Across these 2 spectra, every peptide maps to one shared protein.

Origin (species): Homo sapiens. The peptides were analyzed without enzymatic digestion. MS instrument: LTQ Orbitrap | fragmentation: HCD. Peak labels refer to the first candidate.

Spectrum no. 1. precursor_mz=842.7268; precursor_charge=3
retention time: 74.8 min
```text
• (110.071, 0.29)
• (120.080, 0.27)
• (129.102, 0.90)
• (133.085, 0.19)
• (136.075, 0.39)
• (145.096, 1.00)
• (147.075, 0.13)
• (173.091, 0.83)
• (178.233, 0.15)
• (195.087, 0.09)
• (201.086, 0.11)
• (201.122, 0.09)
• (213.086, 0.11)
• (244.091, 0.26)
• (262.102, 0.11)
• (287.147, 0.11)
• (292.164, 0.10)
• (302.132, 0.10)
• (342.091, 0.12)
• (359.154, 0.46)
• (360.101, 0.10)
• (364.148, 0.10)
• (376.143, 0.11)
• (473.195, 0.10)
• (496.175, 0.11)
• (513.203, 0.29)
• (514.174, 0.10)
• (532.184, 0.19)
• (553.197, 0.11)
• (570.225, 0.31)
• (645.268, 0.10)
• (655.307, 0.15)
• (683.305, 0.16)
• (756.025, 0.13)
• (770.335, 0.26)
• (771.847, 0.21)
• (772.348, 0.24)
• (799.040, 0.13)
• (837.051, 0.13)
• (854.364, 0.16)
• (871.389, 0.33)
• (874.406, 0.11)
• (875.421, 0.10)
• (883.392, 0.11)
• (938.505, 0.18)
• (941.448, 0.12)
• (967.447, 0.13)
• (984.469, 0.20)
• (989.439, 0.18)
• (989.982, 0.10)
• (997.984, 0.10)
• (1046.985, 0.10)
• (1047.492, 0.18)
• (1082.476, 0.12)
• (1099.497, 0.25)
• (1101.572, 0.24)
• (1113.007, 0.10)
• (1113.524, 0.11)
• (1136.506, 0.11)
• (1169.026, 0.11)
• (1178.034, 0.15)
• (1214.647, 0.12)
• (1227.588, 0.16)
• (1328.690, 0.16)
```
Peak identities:
262.102	y2 +EN
376.143	y3 +N
513.203	y4 +H
570.225	y5 +G
683.305	y6 +L
770.335	y7 +S
871.389	y8 +T
984.469	y9 +L
1099.497	y10 +D
1227.588	y11 +K
941.448	y16 2+
997.984	y17 2+ +L
1113.007	y19 2+ +DD
173.091	b2 +TA
302.132	b3 +E
532.184	b5 +DD
645.268	b6 +L
874.406	b8 +KT
989.439	b9 +D
1136.506	b10 +F
771.847	b13 2+ +YKD
244.091	y2-H2O
496.175	y4-NH3
553.197	y5-NH3
854.364	y8-NH3
967.447	y9-NH3
1082.476	y10-NH3
1046.985	y18-NH3 2+
1169.026	y20-NH3 2+
514.174	b5-H2O
145.096	a2
837.051	prec-NH3 3+
195.087	int(GH)
201.086	int(AE)
201.122	int(SL)
292.164	int(YK)
342.091	int(EDD-H2O)
360.101	int(EDD)
364.148	int(TDF)
110.071	imm H
120.080	imm F
136.075	imm Y
772.348	b13 2+ iso1
1047.492	y18-NH3 2+ iso1
Match: TAEDDLKTDFYKDLTSLGHNEN (confidence 99%)

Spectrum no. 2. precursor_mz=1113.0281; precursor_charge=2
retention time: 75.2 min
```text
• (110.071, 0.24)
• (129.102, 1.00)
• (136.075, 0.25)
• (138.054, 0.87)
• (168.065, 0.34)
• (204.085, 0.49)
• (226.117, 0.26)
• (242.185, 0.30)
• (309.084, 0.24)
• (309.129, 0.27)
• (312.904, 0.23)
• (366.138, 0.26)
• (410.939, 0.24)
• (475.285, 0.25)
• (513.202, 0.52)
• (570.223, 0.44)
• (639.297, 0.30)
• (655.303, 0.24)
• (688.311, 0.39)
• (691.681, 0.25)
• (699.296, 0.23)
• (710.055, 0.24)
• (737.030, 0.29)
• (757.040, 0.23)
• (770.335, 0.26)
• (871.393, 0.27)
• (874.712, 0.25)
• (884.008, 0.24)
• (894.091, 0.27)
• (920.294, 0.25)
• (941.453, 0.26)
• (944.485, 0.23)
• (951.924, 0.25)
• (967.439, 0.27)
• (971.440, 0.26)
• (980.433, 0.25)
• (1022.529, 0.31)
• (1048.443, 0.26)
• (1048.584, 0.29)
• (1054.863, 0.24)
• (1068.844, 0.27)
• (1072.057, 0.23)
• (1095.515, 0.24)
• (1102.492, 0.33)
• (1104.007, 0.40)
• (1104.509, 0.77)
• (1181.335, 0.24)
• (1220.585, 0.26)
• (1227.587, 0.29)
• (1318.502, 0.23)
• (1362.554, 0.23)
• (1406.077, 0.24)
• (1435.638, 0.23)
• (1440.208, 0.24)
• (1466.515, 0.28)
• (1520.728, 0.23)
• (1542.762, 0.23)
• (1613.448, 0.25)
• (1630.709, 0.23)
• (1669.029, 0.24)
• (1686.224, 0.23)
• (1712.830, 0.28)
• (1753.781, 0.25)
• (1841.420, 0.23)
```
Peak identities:
513.202	y4
570.223	y5 +G
770.335	y7 +SL
871.393	y8 +T
1227.587	y11 +KDL
1753.781	y15
941.453	y16 2+ +K
688.311	b6
1712.830	b15
967.439	y9-NH3
980.433	b8-H2O
1104.007	prec-H2O 2+
1104.509	prec-NH3 2+
309.129	int(GHN)
110.071	imm H
136.075	imm Y
Match: DDLKTDFYKDLTSLGHNEN (confidence 90%)

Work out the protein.
Complement component C6 (C6, P13671).

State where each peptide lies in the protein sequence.
TAEDDLKTDFYKDLTSLGHNEN (245-266), DDLKTDFYKDLTSLGHNEN (248-266).

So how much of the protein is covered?
That is 22 of 934 residues, so 2%.